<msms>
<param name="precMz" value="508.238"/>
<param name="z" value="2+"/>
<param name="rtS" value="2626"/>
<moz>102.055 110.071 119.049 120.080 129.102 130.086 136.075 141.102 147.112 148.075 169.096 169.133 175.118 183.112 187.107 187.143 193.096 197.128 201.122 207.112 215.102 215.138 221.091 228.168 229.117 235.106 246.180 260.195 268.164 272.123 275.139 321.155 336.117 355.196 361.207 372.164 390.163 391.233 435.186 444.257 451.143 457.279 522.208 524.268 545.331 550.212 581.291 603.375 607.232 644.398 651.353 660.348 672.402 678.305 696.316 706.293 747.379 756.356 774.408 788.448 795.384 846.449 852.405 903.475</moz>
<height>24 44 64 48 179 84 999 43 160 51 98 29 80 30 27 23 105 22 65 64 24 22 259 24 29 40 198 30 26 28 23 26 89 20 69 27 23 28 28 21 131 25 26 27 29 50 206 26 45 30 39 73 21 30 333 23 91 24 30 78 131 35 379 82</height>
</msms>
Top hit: YGVDGYDVK - secure
Monoisotopic mass: 1014.4658 Da | Stretches of unproven order: none
Explained peaks:
y1-H2O+ 129.10
y1-NH3+ 130.09
imm(Y) 136.08
y1+ 147.11
internal VD-CO 187.11
a2+ 193.10
internal VD 215.10
b2+ 221.09
y2-H2O+ 228.17
y2+ 246.18
internal GVD 272.12
internal DGY 336.12
y3+ 361.21
b4+ 435.19
internal DGYD 451.14
y4+ 524.27
y5+ 581.29
y6-H2O+ 678.31
y6+ 696.32
y7+ 795.38
y8+ 852.41

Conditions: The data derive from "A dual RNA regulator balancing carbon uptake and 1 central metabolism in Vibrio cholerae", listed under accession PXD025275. The analysed material came from Vibrio cholerae O1 biovar El Tor str. N16961. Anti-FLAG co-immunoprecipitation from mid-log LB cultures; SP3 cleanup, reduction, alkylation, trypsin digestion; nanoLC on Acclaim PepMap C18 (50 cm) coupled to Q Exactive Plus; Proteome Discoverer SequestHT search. Conditions of this sample: material: cell lysate immunoprecipitate; genotype: wild type with SPA-tagged vcdP over-expression plasmid; treatment: anti-FLAG pull-down; medium: LB; time: mid-log phase. Enzyme used for proteolysis: trypsin. The fragmentation method was HCD, and the measurements were made on Q Exactive Plus.